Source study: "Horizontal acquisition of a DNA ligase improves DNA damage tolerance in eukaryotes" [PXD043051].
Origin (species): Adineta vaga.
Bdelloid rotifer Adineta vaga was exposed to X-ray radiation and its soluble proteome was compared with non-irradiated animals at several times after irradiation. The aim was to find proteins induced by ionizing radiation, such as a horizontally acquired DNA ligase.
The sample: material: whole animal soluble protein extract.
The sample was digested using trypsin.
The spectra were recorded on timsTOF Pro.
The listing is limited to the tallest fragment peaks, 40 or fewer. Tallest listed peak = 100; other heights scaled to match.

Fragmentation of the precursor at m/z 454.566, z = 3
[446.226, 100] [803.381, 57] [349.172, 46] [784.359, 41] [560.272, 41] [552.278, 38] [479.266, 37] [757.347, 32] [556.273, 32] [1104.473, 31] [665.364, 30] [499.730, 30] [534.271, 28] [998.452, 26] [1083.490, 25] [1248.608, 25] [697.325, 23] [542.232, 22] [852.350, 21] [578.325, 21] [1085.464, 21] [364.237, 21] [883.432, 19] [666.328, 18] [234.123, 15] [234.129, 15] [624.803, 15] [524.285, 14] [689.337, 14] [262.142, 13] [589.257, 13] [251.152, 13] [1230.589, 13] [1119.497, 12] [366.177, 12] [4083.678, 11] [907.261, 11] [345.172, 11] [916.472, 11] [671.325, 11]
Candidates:
1) IHIDVSHNPSDK: secure, 99%
Mods: none; Calculated mass: 1360.6735 Da; Matched intensity: 57%; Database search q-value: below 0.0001; Precursor neutral mass: 1360.676 Da; Order not shown by the fragments: D11-K12
Labelled peaks: 251.152 is b2, 262.142 is y2, 349.172 is y3, 364.237 is b3, 366.177 is internal HID, 446.226 is y4, 479.266 is b4, 499.730 is y9²⁺, 556.273 is y10²⁺, 560.272 is y5, 578.325 is b5, 624.803 is y11²⁺, 665.364 is b6, 697.325 is y6, 784.359 is y7, 883.432 is y8, 916.472 is b8, 998.452 is y9, 1230.589 is y11-H2O, 1248.608 is y11